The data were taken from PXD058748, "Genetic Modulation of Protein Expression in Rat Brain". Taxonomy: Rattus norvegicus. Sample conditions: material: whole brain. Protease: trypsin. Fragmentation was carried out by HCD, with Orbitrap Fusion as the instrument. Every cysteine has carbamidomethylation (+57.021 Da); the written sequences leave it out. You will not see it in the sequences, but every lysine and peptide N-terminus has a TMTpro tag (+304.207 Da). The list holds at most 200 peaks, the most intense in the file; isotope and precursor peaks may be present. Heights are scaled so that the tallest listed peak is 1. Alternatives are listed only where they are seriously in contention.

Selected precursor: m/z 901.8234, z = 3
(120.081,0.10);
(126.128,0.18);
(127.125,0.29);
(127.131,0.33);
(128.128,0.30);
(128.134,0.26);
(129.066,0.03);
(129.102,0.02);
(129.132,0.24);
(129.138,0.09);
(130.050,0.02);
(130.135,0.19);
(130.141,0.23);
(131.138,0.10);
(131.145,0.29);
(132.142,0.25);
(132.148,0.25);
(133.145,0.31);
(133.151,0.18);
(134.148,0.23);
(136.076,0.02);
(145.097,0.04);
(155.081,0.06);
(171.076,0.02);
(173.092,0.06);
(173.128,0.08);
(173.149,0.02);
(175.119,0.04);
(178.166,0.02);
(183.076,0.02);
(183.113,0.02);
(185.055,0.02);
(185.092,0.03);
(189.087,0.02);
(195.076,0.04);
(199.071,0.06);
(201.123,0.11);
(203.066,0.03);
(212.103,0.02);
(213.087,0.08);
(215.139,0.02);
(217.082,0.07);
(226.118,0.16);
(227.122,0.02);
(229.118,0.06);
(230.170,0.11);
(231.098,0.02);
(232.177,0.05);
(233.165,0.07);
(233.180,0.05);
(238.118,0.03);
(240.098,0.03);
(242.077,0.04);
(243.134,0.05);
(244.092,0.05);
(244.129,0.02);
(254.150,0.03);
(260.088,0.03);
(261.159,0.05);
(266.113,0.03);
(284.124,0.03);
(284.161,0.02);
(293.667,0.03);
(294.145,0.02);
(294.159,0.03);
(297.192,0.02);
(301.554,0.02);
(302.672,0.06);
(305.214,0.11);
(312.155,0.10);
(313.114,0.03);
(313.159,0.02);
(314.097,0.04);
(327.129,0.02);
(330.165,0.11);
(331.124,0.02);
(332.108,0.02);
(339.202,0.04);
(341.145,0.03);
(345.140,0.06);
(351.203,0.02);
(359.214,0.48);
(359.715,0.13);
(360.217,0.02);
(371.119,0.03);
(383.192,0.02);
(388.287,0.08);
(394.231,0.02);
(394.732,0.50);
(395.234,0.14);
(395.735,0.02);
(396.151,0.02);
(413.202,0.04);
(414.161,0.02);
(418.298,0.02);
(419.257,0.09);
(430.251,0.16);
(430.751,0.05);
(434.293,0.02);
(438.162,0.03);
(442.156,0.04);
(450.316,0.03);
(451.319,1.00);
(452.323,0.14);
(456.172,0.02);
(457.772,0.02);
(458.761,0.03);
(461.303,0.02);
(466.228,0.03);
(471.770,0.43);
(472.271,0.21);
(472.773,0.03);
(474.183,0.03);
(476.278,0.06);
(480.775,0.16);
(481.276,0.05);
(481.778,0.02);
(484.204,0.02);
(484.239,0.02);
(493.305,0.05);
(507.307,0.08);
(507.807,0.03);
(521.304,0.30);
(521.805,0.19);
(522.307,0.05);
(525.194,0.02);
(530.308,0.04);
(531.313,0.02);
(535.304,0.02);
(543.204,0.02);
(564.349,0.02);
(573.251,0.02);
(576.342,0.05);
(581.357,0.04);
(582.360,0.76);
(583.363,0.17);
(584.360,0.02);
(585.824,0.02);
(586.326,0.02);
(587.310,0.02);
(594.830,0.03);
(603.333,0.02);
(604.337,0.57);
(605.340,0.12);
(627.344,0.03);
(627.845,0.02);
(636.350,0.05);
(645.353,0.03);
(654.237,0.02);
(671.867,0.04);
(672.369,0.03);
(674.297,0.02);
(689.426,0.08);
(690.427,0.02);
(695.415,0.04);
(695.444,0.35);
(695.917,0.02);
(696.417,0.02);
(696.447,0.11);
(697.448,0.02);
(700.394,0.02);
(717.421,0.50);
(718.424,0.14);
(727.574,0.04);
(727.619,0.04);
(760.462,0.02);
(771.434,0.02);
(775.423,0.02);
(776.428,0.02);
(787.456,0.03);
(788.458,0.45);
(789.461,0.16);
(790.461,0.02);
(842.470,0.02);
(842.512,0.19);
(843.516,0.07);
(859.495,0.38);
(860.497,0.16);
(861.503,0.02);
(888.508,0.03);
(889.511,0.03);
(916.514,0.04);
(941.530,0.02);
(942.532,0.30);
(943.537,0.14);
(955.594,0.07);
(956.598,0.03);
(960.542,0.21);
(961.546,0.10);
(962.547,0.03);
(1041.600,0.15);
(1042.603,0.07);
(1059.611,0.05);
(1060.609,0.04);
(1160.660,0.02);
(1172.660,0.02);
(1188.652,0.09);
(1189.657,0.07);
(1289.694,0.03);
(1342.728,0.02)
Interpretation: NGQLAATVETAGDSELFLMK
Confidence in the match: high, 99%
PTMs: only the fixed ones
Formula: C106[13C]14H197N25[15N]4O38S
Monoisotopic mass: 2702.4446 Da
Mass error: +1.4 ppm
Explained intensity: 70%
Precursor neutral mass: 2702.448 Da
What each peak is: [(120.08, "imm(F)"), (126.13, "reporter ion"), (127.13, "reporter ion"), (127.13, "reporter ion"), (128.13, "reporter ion"), (128.13, "reporter ion"), (129.07, "internal AG"), (129.13, "reporter ion"), (129.14, "reporter ion"), (130.14, "reporter ion"), (130.14, "reporter ion"), (131.14, "reporter ion"), (131.15, "reporter ion"), (132.14, "reporter ion"), (132.15, "reporter ion"), (133.15, "reporter ion"), (133.15, "reporter ion"), (134.15, "reporter ion"), (145.10, "internal AT-CO"), (155.08, "internal AT-H2O"), (173.09, "internal AT"), (173.13, "internal TV-CO"), (183.11, "internal TV-H2O"), (185.06, "internal DS-H2O"), (189.09, "internal SE-CO"), (199.07, "internal SE-H2O"), (201.12, "internal TV"), (203.07, "internal DS"), (213.09, "internal ET-H2O"), (215.14, "internal EL-CO"), (217.08, "internal SE"), (226.12, "internal AAT-H2O"), (227.12, "internal AAT-H2O M+1"), (229.12, "internal VE"), (231.10, "internal ET"), (233.17, "internal LF-CO"), (242.08, "internal GDS-H2O"), (243.13, "internal EL"), (244.09, "internal AGD"), (244.13, "internal AAT"), (260.09, "internal GDS"), (261.16, "internal LF"), (305.21, "intact tag"), (312.16, "internal TVE-H2O"), (313.16, "internal TVE-H2O M+1"), (314.10, "internal DSE-H2O"), (330.17, "internal TVE"), (331.12, "internal AGDS"), (332.11, "internal DSE"), (345.14, "internal TAGD"), (419.26, "b1"), (434.29, "y1-NH3"), (451.32, "y1"), (452.32, "y1 M+1"), (476.28, "b2"), (564.35, "y2-H2O"), (576.34, "a3"), (582.36, "y2"), (583.36, "y2 M+1"), (587.31, "b3-NH3"), (604.34, "b3"), (605.34, "b3 M+1"), (689.43, "a4"), (690.43, "a4 M+1"), (695.44, "y3"), (696.45, "y3 M+1"), (697.45, "y3 M+2"), (700.39, "b4-NH3"), (717.42, "b4"), (718.42, "b4 M+1"), (760.46, "a5"), (771.43, "b5-NH3"), (788.46, "b5"), (789.46, "b5 M+1"), (790.46, "b5 M+2"), (842.47, "b6-NH3"), (842.51, "y4"), (843.52, "y4 M+1"), (859.50, "b6"), (860.50, "b6 M+1"), (861.50, "b6 M+2"), (942.53, "b7-H2O"), (943.54, "b7-H2O M+1"), (955.59, "y5"), (956.60, "y5 M+1"), (960.54, "b7"), (961.55, "b7 M+1"), (962.55, "b7 M+2"), (1041.60, "b8-H2O"), (1042.60, "b8-H2O M+1"), (1059.61, "b8"), (1060.61, "b8 M+1"), (1160.66, "a9"), (1188.65, "b9"), (1189.66, "b9 M+1"), (1289.69, "b10"), (1342.73, "b11-H2O")]